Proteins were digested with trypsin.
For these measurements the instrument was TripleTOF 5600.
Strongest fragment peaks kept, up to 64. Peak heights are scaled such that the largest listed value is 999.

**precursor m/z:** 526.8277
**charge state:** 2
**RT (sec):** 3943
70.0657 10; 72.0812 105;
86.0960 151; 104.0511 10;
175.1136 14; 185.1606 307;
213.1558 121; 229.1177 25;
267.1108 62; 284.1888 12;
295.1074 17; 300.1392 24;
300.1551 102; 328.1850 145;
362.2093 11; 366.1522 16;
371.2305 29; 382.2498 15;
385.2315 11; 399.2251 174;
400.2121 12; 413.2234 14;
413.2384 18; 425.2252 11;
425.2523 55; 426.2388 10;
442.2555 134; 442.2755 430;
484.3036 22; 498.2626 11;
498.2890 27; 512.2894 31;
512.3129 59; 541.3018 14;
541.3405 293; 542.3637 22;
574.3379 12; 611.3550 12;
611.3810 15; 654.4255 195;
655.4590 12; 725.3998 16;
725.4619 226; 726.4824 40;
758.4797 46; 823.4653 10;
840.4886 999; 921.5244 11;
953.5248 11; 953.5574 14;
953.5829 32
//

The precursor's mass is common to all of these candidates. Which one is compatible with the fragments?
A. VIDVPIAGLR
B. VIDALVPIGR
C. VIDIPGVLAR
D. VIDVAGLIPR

B = VIDALVPIGR.

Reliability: very high
Fragment assignments: y8 at 840.4886 | y4 at 442.2755 | a2 at 185.1606 | y5 at 541.3405 | y7 at 725.4619 | y6 at 654.4255 | b4 at 399.2251 | L/I immonium at 86.0960 | b3 at 328.1850 | b2 at 213.1558 | V immonium at 72.0812 | int IDA at 300.1551 | b5 at 512.3129 | y4-NH3 at 425.2523 | y9 at 953.5829 | a4 at 371.2305 | int ID at 229.1177 | a5 at 484.3036 | int IDAL at 413.2384 | b6 at 611.3810 | y1 at 175.1136 | P immonium at 70.0657 | y8-NH3 at 823.4653